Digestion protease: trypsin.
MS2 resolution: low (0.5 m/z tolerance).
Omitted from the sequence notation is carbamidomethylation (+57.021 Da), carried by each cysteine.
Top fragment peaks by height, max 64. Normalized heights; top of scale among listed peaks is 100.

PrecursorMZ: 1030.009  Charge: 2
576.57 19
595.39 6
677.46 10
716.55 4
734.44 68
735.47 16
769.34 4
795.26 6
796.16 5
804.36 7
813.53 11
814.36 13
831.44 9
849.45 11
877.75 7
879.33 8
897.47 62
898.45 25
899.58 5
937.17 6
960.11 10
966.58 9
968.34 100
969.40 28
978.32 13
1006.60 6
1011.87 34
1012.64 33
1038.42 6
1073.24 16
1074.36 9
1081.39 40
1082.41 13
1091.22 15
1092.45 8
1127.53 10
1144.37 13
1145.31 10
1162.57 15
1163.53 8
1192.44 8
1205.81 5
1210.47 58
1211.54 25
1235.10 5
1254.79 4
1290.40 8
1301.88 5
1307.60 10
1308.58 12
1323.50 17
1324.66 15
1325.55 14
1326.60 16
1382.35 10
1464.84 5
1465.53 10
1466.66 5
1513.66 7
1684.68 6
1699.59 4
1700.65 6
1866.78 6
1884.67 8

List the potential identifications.
TSVSGNW[Trp->Kynurenin]IEIAYGTSSGAVR [fairly high]

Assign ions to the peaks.
y7 (677.46), y8 (734.44), y8 13C (735.47), y15^2+ (814.36), b8-18 (831.44), b8 (849.45), y9-18 (879.33), y9 (897.47), y9 13C (898.45), y10 (968.34), y10 13C (969.40), b9 (978.32), y11 (1081.39), y11 13C (1082.41), b10 (1091.22), b11-18 (1144.37), b11-18 13C (1145.31), b11 (1162.57), b11 13C (1163.53), y12-18 (1192.44), y12 (1210.47), y12 13C (1211.54), b12-18 (1307.60), b12-17 (1308.58), y13 (1323.50), y13 13C (1324.66), b13 (1382.35), b14-18 (1465.53), y14 (1513.66), y16 (1684.68), b19-18 (1866.78), b19 (1884.67)

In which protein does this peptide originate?
BTB/POZ domain-containing protein KCTD3 (KCTD3, Q9Y597), residues 379 to 398.

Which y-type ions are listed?
y7, y8, y9, y10, y11, y12, y13, y14, y15 and y16.

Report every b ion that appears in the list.
b8, b9, b10, b11, b13 and b19.

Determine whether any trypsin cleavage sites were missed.
No.